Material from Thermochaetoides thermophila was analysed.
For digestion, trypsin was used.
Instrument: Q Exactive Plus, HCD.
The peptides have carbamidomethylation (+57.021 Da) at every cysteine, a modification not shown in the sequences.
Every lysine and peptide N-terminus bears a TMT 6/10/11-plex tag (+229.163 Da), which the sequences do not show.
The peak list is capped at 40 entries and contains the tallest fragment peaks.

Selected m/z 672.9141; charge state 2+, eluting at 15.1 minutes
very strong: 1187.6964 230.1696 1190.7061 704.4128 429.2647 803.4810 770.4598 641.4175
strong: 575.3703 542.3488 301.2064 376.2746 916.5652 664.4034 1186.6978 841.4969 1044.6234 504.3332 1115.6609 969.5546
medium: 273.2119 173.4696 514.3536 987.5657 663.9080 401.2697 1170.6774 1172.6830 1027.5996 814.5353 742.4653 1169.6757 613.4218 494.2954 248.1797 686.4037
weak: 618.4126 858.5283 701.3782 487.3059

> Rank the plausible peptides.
{"AQLVEAQK": 0.99}

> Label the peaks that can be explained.
ion	m/z
y1	376.27
y2	504.33
y3	575.37
y4	704.41
y5	803.48
y6	916.57
y7	1044.62
b1	301.21
b2	429.26
b3	542.35
b4	641.42
b5	770.46
b6	841.50
b7	969.55
y2-NH3	487.31
y4-H2O	686.40
y7-NH3	1027.60
a1	273.21
a2	401.27
a3	514.35
a4	613.42
a5	742.47
prec-H2O++	663.91
prec-NH3++	664.40
whole tag	230.17

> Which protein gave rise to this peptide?
NIPSNAP domain-containing protein (CTHT_0010700, G0S0N9, Chaetomium thermophilum), residues 60 to 67.

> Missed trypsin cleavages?
None present.

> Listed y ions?
y1, y2, y3, y4, y5, y6 and y7.

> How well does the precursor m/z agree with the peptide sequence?
Against the calculated m/z of 672.9162, the error is -3.1 ppm.